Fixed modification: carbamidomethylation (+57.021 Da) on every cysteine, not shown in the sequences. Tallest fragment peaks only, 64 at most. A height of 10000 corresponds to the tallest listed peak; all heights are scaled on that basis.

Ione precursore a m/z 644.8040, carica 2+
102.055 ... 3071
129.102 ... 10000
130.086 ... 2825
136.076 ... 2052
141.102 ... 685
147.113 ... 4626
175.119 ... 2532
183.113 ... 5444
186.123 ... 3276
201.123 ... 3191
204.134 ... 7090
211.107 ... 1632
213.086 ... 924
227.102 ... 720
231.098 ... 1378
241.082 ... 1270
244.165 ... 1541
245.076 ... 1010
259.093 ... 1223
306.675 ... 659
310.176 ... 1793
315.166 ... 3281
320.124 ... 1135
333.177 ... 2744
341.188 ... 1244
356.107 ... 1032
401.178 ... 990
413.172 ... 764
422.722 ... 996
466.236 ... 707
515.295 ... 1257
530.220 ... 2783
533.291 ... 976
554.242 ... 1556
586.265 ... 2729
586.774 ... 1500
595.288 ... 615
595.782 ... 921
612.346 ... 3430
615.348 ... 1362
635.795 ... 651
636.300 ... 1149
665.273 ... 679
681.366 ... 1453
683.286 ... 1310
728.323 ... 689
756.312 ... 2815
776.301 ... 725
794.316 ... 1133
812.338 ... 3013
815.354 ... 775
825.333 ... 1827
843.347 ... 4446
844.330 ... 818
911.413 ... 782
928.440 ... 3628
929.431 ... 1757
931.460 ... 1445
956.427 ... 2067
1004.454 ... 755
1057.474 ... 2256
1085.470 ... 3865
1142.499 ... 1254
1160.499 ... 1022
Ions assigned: [(102.055, "immonium E"), (129.102, "y1-H2O"), (130.086, "y1-NH3"), (147.113, "y1"), (186.123, "y2-H2O"), (204.134, "y2"), (315.166, "y3-H2O"), (333.177, "y3"), (401.178, "b3"), (413.172, "b7-H2O++"), (530.220, "b4"), (533.291, "y5"), (635.795, "prec-H2O++"), (728.323, "a6"), (756.312, "b6"), (815.354, "a7"), (825.333, "b7-H2O"), (843.347, "b7"), (928.440, "a8"), (956.427, "b8"), (1057.474, "a9"), (1085.470, "b9"), (1142.499, "b10")]
Potential peptides:
  RDEEPESIEGK (confident)
Chemical formula: C52H85N15O23; Theoretical neutral mass: 1287.5943 Da; Precursor mass error: -0.6 ppm; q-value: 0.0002; From protein: Zinc finger protein 609 (ZNF609, O15014); Position in protein: 928-938; Precursor neutral mass: 1287.593 Da

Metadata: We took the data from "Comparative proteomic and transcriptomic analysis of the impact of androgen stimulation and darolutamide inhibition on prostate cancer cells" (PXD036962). Organism(s): Homo sapiens. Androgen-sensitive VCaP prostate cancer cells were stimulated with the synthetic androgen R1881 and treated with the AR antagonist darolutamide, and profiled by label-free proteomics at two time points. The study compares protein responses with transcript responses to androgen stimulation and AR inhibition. Recorded for this sample: strain: VCaP; material: prostate cancer cell line. Proteins were digested with trypsin. Tandem mass spectra were obtained on Q Exactive Plus by means of HCD fragmentation.